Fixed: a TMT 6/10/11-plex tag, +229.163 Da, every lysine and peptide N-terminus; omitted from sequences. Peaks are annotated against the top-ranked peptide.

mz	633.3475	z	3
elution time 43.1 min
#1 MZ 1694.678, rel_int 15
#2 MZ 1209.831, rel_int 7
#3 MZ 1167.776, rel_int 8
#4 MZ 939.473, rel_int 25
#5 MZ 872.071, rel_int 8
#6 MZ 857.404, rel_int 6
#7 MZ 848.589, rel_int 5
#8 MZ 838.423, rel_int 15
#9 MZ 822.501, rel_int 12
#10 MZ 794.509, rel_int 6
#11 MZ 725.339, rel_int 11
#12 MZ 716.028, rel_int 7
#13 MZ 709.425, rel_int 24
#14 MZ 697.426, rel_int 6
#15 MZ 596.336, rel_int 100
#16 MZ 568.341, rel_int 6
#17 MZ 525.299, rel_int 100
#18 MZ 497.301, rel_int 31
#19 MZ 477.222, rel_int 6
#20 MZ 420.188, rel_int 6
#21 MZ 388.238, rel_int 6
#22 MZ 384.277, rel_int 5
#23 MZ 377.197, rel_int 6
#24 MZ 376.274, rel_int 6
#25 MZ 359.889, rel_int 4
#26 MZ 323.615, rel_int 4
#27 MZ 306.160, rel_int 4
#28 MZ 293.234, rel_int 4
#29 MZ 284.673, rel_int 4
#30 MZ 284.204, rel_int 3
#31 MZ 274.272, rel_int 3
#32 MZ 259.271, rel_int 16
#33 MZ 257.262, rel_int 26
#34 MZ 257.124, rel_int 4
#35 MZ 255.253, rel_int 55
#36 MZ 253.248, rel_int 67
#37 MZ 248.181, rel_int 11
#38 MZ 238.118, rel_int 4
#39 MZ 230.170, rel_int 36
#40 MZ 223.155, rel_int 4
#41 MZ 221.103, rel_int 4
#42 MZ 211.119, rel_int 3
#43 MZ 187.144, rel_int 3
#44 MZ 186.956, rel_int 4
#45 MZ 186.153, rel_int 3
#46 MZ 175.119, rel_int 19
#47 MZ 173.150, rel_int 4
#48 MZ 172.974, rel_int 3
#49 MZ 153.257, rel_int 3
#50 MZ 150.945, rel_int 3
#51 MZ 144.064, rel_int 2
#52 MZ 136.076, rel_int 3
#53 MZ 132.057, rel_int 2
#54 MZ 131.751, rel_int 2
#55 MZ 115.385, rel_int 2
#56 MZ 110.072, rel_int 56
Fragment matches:
596.336: b4+
525.299: b3+
110.072: imm H
230.170: intact tag
497.301: a3+
939.473: y8+
709.425: b5+
175.119: y1+
838.423: y7+
822.501: b6+
725.339: y6+
568.341: a4+
388.238: b2+
420.188: int YGQA
377.197: y3+
794.509: a6+
306.160: y2+
257.124: int GQA
136.076: imm Y
Likeliest peptide: TGHALLHTLYGQAMR (very high, 99%)
Modified residues: only the fixed ones
Formula: C81[13C]4H137N24[15N]O22S
Calculated mass: 1897.0195 Da
Explained intensity: 59%
Backbone bonds with an ion: 11 of 14
Observed mass: 1897.021 Da
Residues whose order the peaks leave open: T1-G2, Y10-Q12

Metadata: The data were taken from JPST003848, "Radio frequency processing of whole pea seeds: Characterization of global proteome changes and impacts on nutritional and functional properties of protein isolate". Taxonomy: Lathyrus oleraceus subsp. oleraceus. Sample conditions: material: seed protein isolate. The peptides result from digestion with trypsin. The measurements were made on Q Exactive.